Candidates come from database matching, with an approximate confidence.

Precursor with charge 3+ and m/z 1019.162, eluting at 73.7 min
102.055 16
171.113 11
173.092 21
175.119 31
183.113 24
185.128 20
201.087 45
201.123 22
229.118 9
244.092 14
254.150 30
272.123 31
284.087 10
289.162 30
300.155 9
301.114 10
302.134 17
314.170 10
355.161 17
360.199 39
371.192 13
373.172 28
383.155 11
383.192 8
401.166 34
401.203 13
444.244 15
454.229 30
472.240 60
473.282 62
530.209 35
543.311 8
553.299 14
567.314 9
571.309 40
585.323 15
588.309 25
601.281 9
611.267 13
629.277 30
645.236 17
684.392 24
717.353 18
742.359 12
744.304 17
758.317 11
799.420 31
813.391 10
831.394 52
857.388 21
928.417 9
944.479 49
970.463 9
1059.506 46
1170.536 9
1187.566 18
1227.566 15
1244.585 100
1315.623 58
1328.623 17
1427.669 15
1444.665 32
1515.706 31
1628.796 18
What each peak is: imm(E) (102.055), int. AV (171.113), int. TA (173.092), y1+ (175.119), b2-H2O+ (183.113), int. LA (185.128), int. AE (201.087), b2+ (201.123), int. LD (229.118), int. QD (244.092), b3-H2O+ (254.150), int. AEA (272.123), y2+ (289.162), int. EAV (300.155), int. GQD (301.114), int. TAE (302.134), int. LAE (314.170), y3+ (360.199), int. AEAV (371.192), int. TAEA (373.172), b4-H2O+ (383.192), int. DPST (401.166), b4+ (401.203), a5+ (444.244), b5-H2O+ (454.229), b5+ (472.240), y4+ (473.282), int. PSTDE (530.209), a6+ (543.311), b6-H2O+ (553.299), b6+ (571.309), y5+ (588.309), int. PSTDEV (629.277), b7+ (684.392), y6+ (717.353), b8+ (799.420), y7-H2O+ (813.391), y7+ (831.394), y8+ (944.479), y9+ (1059.506), y10-NH3+ (1170.536), y10+ (1187.566), y11-NH3+ (1227.566), y11+ (1244.585), y12+ (1315.623), b13+ (1328.623), y13+ (1444.665), y14+ (1515.706), y15+ (1628.796)
Candidate sequences:
* VTAEAVLDPSTDEVLAEAGQDINEDLANR, 99%
PTMs: none; Calculated mass: 3054.4629 Da; Share of listed intensity explained: 87%; Order not fixed by the main ion series: V1-T2, A3-E4, P9-E13

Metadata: Sample organism: Synechococcus elongatus PCC 7942 = FACHB-805. Isolated thylakoid membranes digested in-solution with trypsin (Rapigest, ammonium bicarbonate), C18 StageTip desalting; nanoLC-MS/MS on a Q Exactive in data-dependent top-10 mode; label-free quantification in Progenesis QI. Recorded for this sample: strain: PCC 7942; material: isolated thylakoid membranes; genotype: wild type; medium: BG11; treatment: growth light (40 µmol photons m-2 s-1); time: 14 days. For digestion, trypsin was used. Measured on Q Exactive.